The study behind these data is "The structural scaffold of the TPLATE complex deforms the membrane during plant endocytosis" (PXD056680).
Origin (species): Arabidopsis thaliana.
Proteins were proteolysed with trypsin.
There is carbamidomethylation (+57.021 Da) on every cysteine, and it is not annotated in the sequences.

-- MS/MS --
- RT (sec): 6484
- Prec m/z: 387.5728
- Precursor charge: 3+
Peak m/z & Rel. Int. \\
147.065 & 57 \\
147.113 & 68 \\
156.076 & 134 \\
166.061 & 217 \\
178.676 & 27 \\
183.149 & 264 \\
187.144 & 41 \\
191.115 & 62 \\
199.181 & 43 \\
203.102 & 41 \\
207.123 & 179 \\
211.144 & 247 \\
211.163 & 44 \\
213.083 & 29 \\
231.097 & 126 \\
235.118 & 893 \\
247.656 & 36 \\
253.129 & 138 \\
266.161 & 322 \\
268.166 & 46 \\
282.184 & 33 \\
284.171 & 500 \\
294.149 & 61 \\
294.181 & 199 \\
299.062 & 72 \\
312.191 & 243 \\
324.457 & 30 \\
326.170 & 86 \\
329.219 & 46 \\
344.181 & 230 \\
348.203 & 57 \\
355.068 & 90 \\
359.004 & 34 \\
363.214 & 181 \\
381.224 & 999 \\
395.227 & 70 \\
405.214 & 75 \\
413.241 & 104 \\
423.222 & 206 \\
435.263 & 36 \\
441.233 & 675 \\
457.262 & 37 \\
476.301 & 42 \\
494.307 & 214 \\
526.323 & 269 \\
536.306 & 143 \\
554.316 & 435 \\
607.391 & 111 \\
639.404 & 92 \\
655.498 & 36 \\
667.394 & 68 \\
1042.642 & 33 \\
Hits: {"PLTELLLPHK": 0.99}
Modifications: none
Calculated mass: 1159.6965 Da
Bond coverage: 8 of 9
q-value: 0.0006
Observed mass: 1159.697 Da
Termini: one end was not made by the enzyme
Annotation: y(3) 381.22, PH internal 235.12, b(4) 441.23, y(2) 284.17, b(5) 554.32, y(2)-18 266.16, a(5) 526.32, a(2) 183.15, b(2) 211.14, b(3) 312.19, LTE internal 344.18, y(4) 494.31, b(4)-18 423.22, b(3)-18 294.18, y(3)-18 363.21, PH-28 internal 207.12, b(5)-18 536.31, TE internal 231.10, y(5) 607.39, a(4) 413.24, a(6) 639.40, LTE-18 internal 326.17, y(1) 147.11, b(6) 667.39, y(3)^2 191.12, LPH internal 348.20, TE-28 internal 203.10, LTEL internal 457.26, y(4)^2 247.66